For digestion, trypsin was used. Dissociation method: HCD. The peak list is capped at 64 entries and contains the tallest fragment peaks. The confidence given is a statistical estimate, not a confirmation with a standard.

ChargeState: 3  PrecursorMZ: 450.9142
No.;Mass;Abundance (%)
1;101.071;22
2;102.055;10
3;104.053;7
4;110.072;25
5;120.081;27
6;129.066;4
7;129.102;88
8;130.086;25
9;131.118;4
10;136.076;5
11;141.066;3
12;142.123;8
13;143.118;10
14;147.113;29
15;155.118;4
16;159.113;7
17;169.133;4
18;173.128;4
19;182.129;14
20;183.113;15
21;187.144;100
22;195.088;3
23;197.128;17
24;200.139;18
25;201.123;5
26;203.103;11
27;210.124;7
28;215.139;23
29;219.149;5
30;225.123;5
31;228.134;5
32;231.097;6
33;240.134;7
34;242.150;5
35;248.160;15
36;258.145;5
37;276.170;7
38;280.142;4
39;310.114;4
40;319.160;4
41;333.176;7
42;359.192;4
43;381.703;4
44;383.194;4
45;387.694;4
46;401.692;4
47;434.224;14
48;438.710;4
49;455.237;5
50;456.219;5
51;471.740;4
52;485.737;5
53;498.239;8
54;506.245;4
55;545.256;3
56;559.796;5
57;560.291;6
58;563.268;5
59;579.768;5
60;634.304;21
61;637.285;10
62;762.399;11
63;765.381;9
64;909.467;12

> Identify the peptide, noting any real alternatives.
TLQVFKAETGEK
Estimated confidence: very high, 99%

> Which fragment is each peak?
101.071 immonium Q | 102.055 immonium E | 120.081 immonium F | 129.102 y1-H2O | 130.086 y1-NH3 | 147.113 y1 | 187.144 a2 | 197.128 b2-H2O | 200.139 internal-KA | 203.103 internal-ET-CO | 215.139 b2 | 228.134 internal-QV | 231.097 internal-ET | 242.150 internal-LQ | 258.145 y2-H2O | 276.170 internal-FK | 333.176 y3 | 381.703 y7 2+ | 434.224 y4 | 455.237 y8 2+ | 545.256 y5-H2O | 559.796 y10-H2O 2+ | 560.291 y10-NH3 2+ | 563.268 y5 | 634.304 y6 | 762.399 y7 | 909.467 y8

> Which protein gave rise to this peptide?
Apoptotic protease-activating factor 1 (Apaf1, O88879), residues 638 to 649.

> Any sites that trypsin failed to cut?
Total missed: 1 (after K6).